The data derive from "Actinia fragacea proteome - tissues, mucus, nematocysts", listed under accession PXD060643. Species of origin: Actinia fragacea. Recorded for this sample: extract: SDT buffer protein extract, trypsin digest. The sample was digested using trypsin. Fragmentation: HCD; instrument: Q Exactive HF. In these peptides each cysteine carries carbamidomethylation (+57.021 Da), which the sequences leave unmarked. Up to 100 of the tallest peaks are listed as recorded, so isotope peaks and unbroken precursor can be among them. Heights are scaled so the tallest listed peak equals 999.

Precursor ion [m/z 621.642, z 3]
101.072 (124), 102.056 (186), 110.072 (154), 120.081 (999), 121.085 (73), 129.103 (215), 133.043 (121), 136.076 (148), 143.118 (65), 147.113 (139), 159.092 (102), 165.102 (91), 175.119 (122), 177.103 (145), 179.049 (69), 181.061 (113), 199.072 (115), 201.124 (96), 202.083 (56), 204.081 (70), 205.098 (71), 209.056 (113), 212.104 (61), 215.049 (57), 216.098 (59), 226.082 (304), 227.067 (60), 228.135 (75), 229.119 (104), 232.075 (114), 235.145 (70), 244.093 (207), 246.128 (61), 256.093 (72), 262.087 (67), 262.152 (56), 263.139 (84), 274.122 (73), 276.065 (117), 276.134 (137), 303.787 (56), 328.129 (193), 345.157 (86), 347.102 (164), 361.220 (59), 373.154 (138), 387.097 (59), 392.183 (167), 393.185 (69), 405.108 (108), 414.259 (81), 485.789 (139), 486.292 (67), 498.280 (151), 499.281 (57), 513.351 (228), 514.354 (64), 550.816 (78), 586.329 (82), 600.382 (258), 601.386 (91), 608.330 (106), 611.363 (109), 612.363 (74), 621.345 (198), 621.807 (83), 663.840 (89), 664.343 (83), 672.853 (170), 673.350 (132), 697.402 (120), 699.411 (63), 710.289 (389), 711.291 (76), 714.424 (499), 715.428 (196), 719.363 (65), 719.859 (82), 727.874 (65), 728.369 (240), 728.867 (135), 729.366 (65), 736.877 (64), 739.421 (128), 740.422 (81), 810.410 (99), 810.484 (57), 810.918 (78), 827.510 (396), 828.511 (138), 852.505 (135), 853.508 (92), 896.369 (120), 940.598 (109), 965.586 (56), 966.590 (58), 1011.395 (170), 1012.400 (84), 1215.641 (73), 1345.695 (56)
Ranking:
- ENFQEDCILNSPLRK	0.99
Molecular formula: C79H127N23O27S
Protein match: Uncharacterized protein LOC116289999 (LOC116289999, A0A6P8HJQ9)
Protein positions: 193-207
Residues whose order the peaks leave open: E1-N2, P12-R14
Labelled peaks: 120.081 (imm. F) | 714.424 (y6) | 827.510 (y7) | 226.082 (b2-H2O) | 600.382 (y5) | 728.369 (y12-NH3 2+) | 513.351 (y4) | 129.103 (y1-H2O) | 244.093 (b2) | 715.428 (y6 iso1) | 102.056 (a1) | 672.853 (y11 2+) | 147.113 (y1) | 373.154 (b3-H2O) | 828.511 (y7 iso1) | 276.134 (internal FQ) | 728.867 (y12-NH3 2+ iso1) | 673.350 (y11 2+ iso1) | 101.072 (imm. Q) | 133.043 (imm. C(cam)) | 697.402 (y6-NH3) | 276.065 (internal DC) | 940.598 (y8) | 405.108 (internal EDC) | 608.330 (y10 2+) | 810.410 (y13 2+) | 601.386 (y5 iso1) | 663.840 (y11-H2O 2+) | 664.343 (y11-H2O 2+ iso1) | 414.259 (y7 2+) | 550.816 (y9 2+) | 810.918 (y13 2+ iso1) | 228.135 (internal LN) | 274.122 (internal CI) | 1215.641 (y10) | 121.085 (imm. F iso1) | 729.366 (y12-NH3 2+ iso2) | 727.874 (y12-H2O 2+) | 514.354 (y4 iso1) | 736.877 (y12 2+) | 246.128 (internal CI-CO) | 227.067 (b2-NH3) | 216.098 (a2) | 387.097 (internal EDC-H2O) | 810.484 (y7-NH3) | 202.083 (internal NS)